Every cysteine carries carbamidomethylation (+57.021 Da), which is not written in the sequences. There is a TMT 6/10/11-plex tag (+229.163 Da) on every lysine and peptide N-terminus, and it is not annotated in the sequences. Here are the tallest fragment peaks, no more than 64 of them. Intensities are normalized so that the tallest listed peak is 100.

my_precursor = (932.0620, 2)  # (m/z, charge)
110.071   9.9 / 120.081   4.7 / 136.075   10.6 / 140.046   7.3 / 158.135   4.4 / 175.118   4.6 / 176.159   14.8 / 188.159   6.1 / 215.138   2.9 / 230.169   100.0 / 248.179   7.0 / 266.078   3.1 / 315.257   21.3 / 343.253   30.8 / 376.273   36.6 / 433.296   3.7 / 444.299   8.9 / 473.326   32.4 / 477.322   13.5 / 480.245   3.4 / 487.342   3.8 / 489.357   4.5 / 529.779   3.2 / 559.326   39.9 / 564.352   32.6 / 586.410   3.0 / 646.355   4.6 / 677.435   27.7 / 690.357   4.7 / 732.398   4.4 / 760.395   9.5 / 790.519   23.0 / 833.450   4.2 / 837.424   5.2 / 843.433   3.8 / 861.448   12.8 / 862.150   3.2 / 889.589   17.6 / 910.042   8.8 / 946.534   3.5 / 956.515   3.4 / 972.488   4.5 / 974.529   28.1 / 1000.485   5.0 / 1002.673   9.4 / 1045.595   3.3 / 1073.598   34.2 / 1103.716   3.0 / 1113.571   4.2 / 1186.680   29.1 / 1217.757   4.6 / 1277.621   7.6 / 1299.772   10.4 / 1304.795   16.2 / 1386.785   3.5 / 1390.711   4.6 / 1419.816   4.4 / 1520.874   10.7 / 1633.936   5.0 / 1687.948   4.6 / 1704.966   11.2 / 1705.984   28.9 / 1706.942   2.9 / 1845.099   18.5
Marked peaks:
y1: 376.273
y2: 477.322
y3: 564.352
y4: 677.435
y5: 790.519
y6: 889.589
y7: 1002.673
y8: 1103.716
y9: 1217.757
y10: 1304.795
y11: 1419.816
y12: 1520.874
b1: 343.253
b2: 444.299
b3: 559.326
b4: 646.355
b5: 760.395
b6: 861.448
b7: 974.529
b8: 1073.598
b9: 1186.680
b10: 1299.772
b11: 1386.785
b6-H2O: 843.433
b7-H2O: 956.515
a1: 315.257
a6: 833.450
a7: 946.534
int TL: 215.138
tag ion: 230.169
Proposed peptides:
1. LTDSNTLVLLSTK (0.99)
Molecular formula: C77[13C]8H149N17[15N]2O26
Calculated monoisotopic mass: 1862.1130 Da
Explained intensity: 68%
Protein: Fibronectin type-III domain-containing protein (NEMVEDRAFT_v1g242265, A7S1W3)
Location: 5754-5766

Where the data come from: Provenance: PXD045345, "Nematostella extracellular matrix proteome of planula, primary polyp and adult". The sample derives from Nematostella vectensis. Recorded for this sample: material: decellularized mesoglea (extracellular matrix). Enzymatic digestion was performed using trypsin. Acquired on Q Exactive.